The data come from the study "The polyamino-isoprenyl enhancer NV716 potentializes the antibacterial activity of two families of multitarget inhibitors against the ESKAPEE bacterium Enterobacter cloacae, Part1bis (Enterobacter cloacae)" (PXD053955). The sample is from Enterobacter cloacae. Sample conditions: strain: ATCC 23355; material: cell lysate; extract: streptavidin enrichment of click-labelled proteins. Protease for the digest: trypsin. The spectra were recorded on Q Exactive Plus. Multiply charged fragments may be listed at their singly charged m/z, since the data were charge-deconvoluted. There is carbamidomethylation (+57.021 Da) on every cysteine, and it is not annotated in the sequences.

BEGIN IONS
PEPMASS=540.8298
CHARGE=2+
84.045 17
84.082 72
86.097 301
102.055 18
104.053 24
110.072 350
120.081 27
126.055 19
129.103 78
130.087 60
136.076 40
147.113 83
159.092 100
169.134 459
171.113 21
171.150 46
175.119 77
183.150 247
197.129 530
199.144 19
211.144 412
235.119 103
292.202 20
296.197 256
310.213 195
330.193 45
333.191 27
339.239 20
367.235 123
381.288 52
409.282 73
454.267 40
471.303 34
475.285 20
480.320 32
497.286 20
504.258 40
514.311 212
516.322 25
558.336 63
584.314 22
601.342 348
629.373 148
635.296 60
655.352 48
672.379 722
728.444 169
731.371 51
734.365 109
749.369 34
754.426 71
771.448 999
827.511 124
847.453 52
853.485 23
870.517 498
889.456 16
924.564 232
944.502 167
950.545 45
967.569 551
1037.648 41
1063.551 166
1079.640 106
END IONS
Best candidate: IPVVASPK[Carbamyl]AR
P(correct): 90%
Modified residues: carbamylation on K8 | Error: -0.1 ppm | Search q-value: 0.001 | Observed mass: 1079.645 Da | Order not fixed by the main ion series: P7-A9
Annotated peaks: y(7) (771.448), y(6) (672.379), y(9) (967.569), internal PV (197.129), y(8) (870.517), internal PV-CO (169.134), b(2) (211.144), y(5) (601.342), imm(L/I) (86.097), internal PVV (296.197), a(2) (183.150), y(4) (514.311), b(3) (310.213), internal PVVA (367.235), y(1) (175.119), b(4) (409.282), y(7)-NH3 (754.426), a(4) (381.288), y(6)-NH3 (655.352), internal VV-CO (171.150), y(9)-NH3 (950.545), internal PVVAS (454.267), b(5) (480.320), y(8)-NH3 (853.485), y(5)-NH3 (584.314), internal VA (171.113), y(9)-H2O 2+ (475.285), b(3)-H2O (292.202), y(4)-NH3 (497.286), internal VV (199.144)